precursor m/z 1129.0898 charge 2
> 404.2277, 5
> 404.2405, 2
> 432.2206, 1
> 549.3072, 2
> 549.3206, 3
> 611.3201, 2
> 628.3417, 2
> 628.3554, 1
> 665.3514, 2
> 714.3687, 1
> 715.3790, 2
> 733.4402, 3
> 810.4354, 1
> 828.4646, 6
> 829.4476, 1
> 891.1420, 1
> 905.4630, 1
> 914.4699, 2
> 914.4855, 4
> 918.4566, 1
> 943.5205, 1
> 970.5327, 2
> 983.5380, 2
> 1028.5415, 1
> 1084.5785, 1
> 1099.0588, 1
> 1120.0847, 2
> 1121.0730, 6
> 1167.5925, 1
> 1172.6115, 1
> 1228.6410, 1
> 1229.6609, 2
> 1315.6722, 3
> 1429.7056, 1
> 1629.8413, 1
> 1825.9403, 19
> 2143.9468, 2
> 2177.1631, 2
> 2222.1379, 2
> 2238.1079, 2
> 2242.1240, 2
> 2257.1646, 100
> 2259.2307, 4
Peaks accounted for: 404.2277 a4, 432.2206 b4, 549.3206 y4, 611.3201 b6-NH3, 628.3417 b6, 715.3790 b7, 733.4402 y6, 810.4354 b8-H2O, 828.4646 b8, 983.5380 y8, 1084.5785 y9, 1120.0847 prec-H2O++, 1228.6410 y11, 1315.6722 y12, 1429.7056 y13, 1629.8413 y15, 1825.9403 y17, 2257.1646 prec
Peptide: FGNIPVSLNSGSTSYAINLFR, 99%
Mass error: +4.9 ppm | Matched intensity: 77% | Bonds covered: 10 of 20 | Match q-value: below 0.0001 | Protein match: RHS repeat protein (D1632_16580, A0A3M7L7E0) | Residues: 41-61 | Organism: Chryseobacterium nematophagum | Residues the ladder does not order: F1-I4, P5-V6, G11-S12, S14-Y15, A16-I17, N18-R21

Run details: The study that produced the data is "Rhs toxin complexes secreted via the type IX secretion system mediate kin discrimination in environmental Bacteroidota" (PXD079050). The material is from Chryseobacterium nematophagum. Experimental condition: material: culture supernatant (secreted proteins); genotype: wild type; time: overnight culture; extract: TCA precipitation. Protease used: trypsin. Which instrument? timsTOF HT.